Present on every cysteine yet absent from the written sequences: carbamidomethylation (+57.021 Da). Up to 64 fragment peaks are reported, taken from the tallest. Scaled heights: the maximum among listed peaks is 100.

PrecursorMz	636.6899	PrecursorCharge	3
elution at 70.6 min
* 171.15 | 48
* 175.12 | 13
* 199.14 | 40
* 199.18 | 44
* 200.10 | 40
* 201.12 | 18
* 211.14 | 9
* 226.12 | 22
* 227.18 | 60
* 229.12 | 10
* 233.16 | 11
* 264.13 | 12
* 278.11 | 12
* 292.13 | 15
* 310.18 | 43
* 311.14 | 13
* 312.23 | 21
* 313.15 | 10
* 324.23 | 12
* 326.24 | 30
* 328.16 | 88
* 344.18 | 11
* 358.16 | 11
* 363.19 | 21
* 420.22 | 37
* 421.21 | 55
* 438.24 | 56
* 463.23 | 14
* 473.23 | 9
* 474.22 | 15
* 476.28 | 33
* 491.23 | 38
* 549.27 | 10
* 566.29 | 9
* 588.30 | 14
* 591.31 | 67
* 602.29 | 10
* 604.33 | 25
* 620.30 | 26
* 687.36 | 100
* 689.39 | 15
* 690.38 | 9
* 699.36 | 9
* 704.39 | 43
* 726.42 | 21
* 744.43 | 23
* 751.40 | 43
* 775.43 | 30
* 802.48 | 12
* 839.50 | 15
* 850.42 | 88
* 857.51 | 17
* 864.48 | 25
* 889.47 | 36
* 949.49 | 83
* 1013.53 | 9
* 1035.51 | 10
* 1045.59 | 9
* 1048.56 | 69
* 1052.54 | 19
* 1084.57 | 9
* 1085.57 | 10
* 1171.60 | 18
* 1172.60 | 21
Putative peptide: VVLISPQSGYLFIQTDK
Reliability: 0.99
Mods: none
Theoretical neutral mass: 1907.0404 Da
Precursor error: +3.9 ppm
Explained intensity: 17%
Bonds covered: 8 of 16
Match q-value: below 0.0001
Protein's organism: Zalophus californianus
Neutral mass: 1907.048 Da
Ions assigned:
* 363.19 = y3
* 604.33 = y5
* 751.40 = y6
* 864.48 = y7
* 1084.57 = y9
* 1171.60 = y10
* 199.14 = b2
* 312.23 = b3
* 473.23 = y4-H2O
* 474.22 = y4-NH3
* 171.15 = a2
* 1085.57 = y9 M+1
* 1172.60 = y10 M+1
Another precursor seems to contribute: EYKPLIIYNAIDSLTR, charge 3, m/z 637.02; its peaks: y1 175.12, b3 421.21, y4 476.28, y5 591.31, y6 704.39, b6 744.43, y7 775.43, b7 857.51, y8 889.47, y9 1052.54

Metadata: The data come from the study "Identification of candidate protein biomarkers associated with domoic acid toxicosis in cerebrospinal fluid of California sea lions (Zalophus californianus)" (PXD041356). The sample derives from Zalophus californianus. Proteins were subjected to digestion with trypsin. MS instrument: Orbitrap Fusion Lumos.